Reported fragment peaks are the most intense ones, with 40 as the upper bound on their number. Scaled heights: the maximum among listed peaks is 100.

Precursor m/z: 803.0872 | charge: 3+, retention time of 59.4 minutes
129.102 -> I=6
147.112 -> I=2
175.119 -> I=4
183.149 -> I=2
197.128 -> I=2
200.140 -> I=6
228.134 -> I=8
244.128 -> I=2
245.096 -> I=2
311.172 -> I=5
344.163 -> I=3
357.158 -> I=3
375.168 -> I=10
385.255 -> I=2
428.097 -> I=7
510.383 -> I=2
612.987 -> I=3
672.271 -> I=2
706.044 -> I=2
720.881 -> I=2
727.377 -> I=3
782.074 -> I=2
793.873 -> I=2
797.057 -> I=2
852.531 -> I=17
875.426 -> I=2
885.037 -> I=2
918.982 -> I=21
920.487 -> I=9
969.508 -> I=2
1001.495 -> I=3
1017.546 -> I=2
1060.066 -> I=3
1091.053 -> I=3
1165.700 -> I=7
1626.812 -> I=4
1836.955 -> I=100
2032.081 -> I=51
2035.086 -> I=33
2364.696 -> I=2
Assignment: NLM(ox)PVPIADC(cam)DGQKPEIKPIR
Certainty: 90%
Elemental formula: C104H175N29O32S2
Monoisotopic mass: 2406.2399 Da
Explained intensity: 58%
Bond coverage: 9 of 20
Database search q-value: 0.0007
Source protein: GH11706p (Dmel\CG14355, Q9VFM5)
Position in protein: 330-350
Protein's organism: Drosophila melanogaster
Residues whose order the peaks leave open: N1-L2, P4-V5, P6-I7, A8-D9, C10-D11, G12-K14, P15-K18, P19-I20
Fragment annotation: 1836.96 y16, 918.98 y16++, 852.53 y7, 375.17 b3, 228.13 b2, 1165.70 y10, 200.14 a2, 311.17 b3-CH4SO, 1626.81 y14, 175.12 y1, 344.16 internal-M(ox)PV, 357.16 b3-H2O, 727.38 y19+++, 720.88 y12++, 245.10 internal-M(ox)P, 197.13 internal-PV, 385.26 y3

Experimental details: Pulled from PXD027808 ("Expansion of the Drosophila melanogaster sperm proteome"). Source organism: Drosophila melanogaster. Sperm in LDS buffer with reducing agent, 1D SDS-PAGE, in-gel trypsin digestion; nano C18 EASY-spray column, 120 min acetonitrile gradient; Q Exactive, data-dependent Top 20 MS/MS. Sample conditions: strain: w1118; material: sperm from seminal vesicles; time: 7 days old; medium: cornmeal medium. Digestion of the proteins employed trypsin. Mass spectrometer used: Q Exactive.